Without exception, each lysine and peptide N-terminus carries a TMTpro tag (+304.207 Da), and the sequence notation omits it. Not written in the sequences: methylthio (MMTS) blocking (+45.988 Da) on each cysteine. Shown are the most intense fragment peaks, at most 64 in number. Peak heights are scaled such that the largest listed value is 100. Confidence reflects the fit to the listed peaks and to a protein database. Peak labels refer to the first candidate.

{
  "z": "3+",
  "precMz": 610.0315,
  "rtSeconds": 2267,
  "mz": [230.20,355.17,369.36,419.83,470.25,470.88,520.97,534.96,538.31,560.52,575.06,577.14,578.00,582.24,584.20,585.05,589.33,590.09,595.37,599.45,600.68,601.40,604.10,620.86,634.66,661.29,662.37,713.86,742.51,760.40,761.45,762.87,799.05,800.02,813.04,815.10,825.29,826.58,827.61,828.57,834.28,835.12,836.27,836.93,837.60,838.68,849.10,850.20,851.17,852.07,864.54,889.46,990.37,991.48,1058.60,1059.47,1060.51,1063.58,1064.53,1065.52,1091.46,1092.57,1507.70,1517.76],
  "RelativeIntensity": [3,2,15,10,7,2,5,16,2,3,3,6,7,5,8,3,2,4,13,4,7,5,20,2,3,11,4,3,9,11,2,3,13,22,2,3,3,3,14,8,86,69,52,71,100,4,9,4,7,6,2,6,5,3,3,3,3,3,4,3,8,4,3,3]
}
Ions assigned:
y7	661.29
y8	760.40
y9	889.46
y10	990.37
y11	1091.46
b1 2+	369.36
b2 2+	419.83
b3 2+	470.25
b4 2+	534.96
b8 2+	713.86
b9 2+	742.51
b10 2+	799.05
b11 2+	827.61
prec-H2O 3+	604.10
y7 isotope	662.37
y8 isotope	761.45
y10 isotope	991.48
y11 isotope	1092.57
Likeliest peptide: KTTEVTGTGLGR - confident, 99%
Modified residues: only the fixed ones
Mass error: +0.9 ppm
Intensity explained: 22%
Protein: Protein ELYS (AHCTF1, Q8WYP5)
Protein positions: 2237-2248
Neutral mass: 1827.073 Da
Order not fixed by the main ion series: T6-T8

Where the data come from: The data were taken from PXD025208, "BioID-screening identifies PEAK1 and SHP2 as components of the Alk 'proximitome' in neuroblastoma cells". The specimen is from Homo sapiens. Proteins were proteolysed with trypsin. The measurements used Orbitrap Fusion Lumos as the mass spectrometer and CID for fragmentation. Fragments were measured at unit resolution, so match them within 0.5 m/z.